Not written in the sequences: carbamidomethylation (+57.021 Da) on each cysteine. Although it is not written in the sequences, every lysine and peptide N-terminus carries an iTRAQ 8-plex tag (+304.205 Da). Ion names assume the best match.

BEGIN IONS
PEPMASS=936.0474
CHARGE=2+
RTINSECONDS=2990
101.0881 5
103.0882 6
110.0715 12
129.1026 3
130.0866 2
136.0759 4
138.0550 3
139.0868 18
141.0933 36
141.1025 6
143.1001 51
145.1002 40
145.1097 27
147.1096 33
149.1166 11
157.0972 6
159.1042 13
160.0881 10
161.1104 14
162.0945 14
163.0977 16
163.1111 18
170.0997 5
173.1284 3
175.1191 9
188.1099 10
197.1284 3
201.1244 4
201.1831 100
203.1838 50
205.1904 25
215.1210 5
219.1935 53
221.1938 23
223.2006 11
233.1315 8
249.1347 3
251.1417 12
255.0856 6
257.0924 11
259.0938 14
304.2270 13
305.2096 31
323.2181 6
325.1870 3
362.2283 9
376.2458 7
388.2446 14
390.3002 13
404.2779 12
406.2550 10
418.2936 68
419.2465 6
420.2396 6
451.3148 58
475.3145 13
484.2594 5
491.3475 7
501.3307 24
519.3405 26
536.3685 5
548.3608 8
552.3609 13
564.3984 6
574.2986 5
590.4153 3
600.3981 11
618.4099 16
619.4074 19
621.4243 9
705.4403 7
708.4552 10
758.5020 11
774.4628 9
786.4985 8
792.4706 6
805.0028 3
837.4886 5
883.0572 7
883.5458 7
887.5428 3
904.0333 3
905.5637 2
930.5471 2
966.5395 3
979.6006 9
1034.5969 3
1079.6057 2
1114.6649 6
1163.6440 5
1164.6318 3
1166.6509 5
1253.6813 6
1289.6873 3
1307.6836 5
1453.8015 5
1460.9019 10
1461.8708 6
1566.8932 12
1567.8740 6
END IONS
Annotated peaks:
y1 +K: 451.31
y2 +L: 564.40
y3 +G: 621.42
y4 +S: 708.46
y5 +E: 837.49
y6 +Q(+0.98): 966.54
y7 +L: 1079.61
y8 +S: 1166.65
y9 +S: 1253.68
y11 +TV: 1453.80
b1 +L: 418.29
b2 +T: 519.34
b3 +V: 618.41
b4 +S: 705.44
b5 +S: 792.47
b6 +L: 905.56
b7 +Q(+0.98): 1034.60
b8 +E: 1163.64
b10 +SG: 1307.68
b2-H2O: 501.33
b3-H2O: 600.40
b5-H2O: 774.46
b6-H2O: 887.54
b10-H2O: 1289.69
a1: 390.30
a2: 491.35
a3: 590.42
cleaved tag: 305.21
Peptide candidates:
* LTVSSLQ(+0.98)ESGLK	0.99
Modifications: deamidation on Q7
Calculated mass: 1870.0873 Da
Error: -3.8 ppm
Explained intensity: 27%
Cleavages seen: 11 of 11
Protein's organism: Homo sapiens
Residues the ladder does not order: none

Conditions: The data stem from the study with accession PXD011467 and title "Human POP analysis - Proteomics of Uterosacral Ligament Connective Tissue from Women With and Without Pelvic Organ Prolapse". Origin (species): Homo sapiens. Conditions of this sample: material: uterosacral ligament connective tissue. The protease used was trypsin. Note that the instrument was Q Exactive.